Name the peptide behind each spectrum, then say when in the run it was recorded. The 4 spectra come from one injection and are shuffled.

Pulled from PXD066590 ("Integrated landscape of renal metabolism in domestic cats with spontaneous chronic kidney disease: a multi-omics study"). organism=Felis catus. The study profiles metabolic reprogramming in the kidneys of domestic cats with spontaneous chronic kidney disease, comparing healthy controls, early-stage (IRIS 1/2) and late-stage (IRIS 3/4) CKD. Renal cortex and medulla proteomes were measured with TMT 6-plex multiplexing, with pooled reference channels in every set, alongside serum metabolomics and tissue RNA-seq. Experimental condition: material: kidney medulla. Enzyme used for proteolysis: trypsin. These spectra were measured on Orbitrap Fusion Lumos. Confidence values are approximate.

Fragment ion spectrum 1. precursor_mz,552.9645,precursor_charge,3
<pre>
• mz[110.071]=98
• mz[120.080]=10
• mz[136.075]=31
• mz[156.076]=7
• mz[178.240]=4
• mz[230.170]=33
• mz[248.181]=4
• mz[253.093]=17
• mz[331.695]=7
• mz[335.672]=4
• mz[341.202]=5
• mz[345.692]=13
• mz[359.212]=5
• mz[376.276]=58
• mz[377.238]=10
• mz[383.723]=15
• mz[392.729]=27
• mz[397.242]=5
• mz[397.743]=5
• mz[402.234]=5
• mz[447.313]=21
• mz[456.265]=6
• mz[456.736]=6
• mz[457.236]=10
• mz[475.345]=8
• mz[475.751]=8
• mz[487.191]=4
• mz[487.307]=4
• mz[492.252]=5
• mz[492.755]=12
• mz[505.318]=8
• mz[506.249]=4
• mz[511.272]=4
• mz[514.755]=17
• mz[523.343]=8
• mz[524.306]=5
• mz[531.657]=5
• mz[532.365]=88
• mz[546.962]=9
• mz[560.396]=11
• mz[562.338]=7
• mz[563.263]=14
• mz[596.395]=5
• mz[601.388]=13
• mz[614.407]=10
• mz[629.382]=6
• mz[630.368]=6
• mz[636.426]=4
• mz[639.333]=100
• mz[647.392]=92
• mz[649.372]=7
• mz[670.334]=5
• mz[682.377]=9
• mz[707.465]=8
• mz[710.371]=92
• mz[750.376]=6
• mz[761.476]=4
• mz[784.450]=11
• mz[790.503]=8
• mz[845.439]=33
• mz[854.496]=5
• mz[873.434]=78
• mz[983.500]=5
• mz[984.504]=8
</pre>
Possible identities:
  [+229.1629]-FFDAYHN[+0.9840]GVK[+229.1629] | almost certain
Ion assignments: immonium H (110.07), immonium F (120.08), immonium Y (136.08), whole tag (230.17), internal HN[+0.9840] (253.09), y1 (376.28), b1 (377.24), y5²⁺ (392.73), y2 (475.35), internal DAYH (487.19), b2 (524.31), y3 (532.37), parent-H2O³⁺ (546.96), b7²⁺ (563.26), y4-H2O (629.38), y4-NH3 (630.37), b3 (639.33), y4 (647.39), a4 (682.38), b4 (710.37), y5 (784.45), a5 (845.44), b5 (873.43)
Recorded at 83.8 min

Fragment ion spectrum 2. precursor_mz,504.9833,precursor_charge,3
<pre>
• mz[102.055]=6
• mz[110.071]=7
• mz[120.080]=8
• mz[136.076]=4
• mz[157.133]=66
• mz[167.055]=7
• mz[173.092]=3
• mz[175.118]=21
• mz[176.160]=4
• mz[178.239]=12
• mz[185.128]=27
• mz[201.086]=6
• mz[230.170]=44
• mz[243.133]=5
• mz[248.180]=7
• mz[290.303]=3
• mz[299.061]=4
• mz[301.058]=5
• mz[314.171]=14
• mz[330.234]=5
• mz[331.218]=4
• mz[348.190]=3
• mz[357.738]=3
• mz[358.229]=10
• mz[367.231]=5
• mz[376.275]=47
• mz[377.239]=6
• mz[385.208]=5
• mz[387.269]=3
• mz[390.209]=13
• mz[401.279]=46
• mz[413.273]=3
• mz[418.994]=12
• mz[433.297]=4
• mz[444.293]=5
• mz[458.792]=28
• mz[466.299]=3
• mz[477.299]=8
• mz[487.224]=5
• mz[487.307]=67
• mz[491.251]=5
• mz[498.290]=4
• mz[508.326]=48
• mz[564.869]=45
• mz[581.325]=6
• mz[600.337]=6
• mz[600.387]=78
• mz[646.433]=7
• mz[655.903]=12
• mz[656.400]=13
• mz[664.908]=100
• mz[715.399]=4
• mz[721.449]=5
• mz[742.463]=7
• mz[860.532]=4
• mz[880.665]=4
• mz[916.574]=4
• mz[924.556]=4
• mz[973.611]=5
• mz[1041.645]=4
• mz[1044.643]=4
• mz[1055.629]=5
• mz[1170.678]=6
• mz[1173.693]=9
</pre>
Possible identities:
  ALEALVDK[+229.1629]GLVR | almost certain
Ion assignments: immonium E (102.06), a2 (157.13), internal EA-CO (173.09), y1 (175.12), b2 (185.13), internal EA (201.09), whole tag (230.17), internal LE (243.13), b3 (314.17), b4 (385.21), y3 (387.27), y5²⁺ (401.28), y4 (444.29), y6²⁺ (458.79), b5 (498.29), y7²⁺ (508.33), y8²⁺ (564.87), y9²⁺ (600.39), y10-H2O²⁺ (655.90), y10-NH3²⁺ (656.40), y10²⁺ (664.91), y11²⁺ (721.45), y6 (916.57)
Recorded at 75.0 min

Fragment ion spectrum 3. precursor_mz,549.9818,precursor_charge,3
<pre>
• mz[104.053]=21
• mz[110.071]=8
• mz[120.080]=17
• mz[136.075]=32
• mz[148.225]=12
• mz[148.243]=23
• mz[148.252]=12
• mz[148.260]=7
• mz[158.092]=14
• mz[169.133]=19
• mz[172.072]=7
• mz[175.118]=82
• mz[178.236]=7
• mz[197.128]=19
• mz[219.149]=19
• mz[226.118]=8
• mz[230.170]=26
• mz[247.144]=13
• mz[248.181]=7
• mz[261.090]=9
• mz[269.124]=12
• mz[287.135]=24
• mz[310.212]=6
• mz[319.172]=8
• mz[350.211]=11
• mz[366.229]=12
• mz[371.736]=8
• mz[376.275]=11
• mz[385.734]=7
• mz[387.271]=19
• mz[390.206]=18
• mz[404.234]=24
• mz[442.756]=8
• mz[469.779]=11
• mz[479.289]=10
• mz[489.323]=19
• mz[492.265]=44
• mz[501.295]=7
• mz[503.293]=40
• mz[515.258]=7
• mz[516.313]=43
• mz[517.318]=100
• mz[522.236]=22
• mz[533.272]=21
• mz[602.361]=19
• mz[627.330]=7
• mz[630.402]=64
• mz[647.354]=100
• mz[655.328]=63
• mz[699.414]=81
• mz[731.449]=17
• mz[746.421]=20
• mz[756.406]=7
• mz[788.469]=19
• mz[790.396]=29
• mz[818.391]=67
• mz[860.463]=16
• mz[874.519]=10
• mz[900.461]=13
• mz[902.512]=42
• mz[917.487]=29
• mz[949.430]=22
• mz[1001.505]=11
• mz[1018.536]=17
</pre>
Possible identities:
  [+229.1629]-SSLLTGNVMELVR | almost certain
Ion assignments: immonium M (104.05), y1-NH3 (158.09), internal GN (172.07), y1 (175.12), whole tag (230.17), internal ME (261.09), y3 (387.27), b2 (404.23), a3 (489.32), y4 (516.31), b3 (517.32), b4 (630.40), y5 (647.35), b5 (731.45), y6 (746.42), b6 (788.47), y7 (860.46), a7 (874.52), y8-NH3 (900.46), b7 (902.51), y8 (917.49), y9-NH3 (1001.51), y9 (1018.54)
Recorded at 135.3 min

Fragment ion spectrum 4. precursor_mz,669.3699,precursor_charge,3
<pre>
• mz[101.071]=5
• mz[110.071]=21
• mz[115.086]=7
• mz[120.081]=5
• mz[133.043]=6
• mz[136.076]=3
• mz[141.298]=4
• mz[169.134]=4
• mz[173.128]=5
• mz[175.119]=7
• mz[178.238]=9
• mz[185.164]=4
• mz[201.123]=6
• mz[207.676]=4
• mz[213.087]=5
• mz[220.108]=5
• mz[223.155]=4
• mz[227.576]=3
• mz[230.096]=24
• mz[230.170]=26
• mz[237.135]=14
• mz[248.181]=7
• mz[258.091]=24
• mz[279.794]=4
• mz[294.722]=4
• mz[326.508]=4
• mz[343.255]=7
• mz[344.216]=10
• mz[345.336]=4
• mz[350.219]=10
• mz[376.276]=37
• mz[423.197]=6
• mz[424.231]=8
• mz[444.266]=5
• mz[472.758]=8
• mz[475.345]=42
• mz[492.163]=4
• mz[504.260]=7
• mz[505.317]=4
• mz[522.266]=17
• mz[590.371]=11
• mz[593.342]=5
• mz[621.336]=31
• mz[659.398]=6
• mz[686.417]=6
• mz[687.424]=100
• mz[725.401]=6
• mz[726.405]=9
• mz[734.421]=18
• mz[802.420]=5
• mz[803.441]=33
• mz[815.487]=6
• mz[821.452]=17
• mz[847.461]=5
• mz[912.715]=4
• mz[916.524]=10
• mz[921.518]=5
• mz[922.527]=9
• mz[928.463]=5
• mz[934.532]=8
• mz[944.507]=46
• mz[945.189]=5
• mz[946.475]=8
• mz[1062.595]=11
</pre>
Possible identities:
  VHLGDVISIQPC[+57.0215]PDVK[+229.1629] | almost certain
Ion assignments: immonium Q (101.07), immonium H (110.07), immonium C(cam) (133.04), internal IS-CO (173.13), internal IS (201.12), internal PD (213.09), internal PC[+57.0215]-CO (230.10), whole tag (230.17), b2 (237.14), internal PC[+57.0215] (258.09), y4²⁺ (344.22), b3 (350.22), y1 (376.28), internal HLGD (423.20), y5²⁺ (424.23), y6²⁺ (472.76), y2 (475.35), b5-H2O (504.26), b5 (522.27), y3 (590.37), a6 (593.34), b6 (621.34), y4 (687.42), b7 (734.42), b8-H2O (803.44), b8 (821.45), y5 (847.46), b9-H2O (916.52), b9 (934.53), y6 (944.51), b10 (1062.60)
Recorded at 93.3 min